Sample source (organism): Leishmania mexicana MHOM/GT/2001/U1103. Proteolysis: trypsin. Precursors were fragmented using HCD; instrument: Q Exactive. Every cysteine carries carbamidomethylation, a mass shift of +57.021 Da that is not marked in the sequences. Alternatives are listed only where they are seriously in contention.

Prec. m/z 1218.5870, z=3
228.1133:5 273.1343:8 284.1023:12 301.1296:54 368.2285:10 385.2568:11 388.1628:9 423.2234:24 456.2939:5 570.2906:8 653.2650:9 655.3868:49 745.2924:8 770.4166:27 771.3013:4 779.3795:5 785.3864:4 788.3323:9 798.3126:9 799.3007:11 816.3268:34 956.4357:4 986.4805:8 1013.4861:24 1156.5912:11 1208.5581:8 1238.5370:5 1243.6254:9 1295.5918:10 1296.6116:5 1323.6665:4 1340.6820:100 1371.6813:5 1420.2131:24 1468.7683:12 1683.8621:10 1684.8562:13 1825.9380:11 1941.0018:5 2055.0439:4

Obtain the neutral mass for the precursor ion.
3652.739 Da; that is (m/z − 1.00728) times 3.

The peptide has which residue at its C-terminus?
Arginine [R].

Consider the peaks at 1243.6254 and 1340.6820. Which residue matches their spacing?
A difference of 97.0566 is observed; it matches proline (P), residue mass 97.0528.

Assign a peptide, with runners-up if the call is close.
YHSNENAPPLDFSQLDAASQKPSGLTDDAQAPIR
Confidence: almost certain, 99%

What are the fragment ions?
- y3, 385.2568
- y4, 456.2939
- y6, 655.3868
- y7, 770.4166
- y9, 986.4805
- y11, 1156.5912
- y12, 1243.6254
- y13, 1340.6820
- y14, 1468.7683
- y16, 1683.8621
- y18, 1825.9380
- b2, 301.1296
- b3, 388.1628
- b6, 745.2924
- b7, 816.3268
- b11, 1238.5370
- y3-NH3, 368.2285
- y11-NH3++, 570.2906
- y13-NH3, 1323.6665
- b7-H2O, 798.3126
- b7-NH3, 799.3007
- a2, 273.1343
- a7, 788.3323
- internal PPLD, 423.2234
- y16 iso1, 1684.8562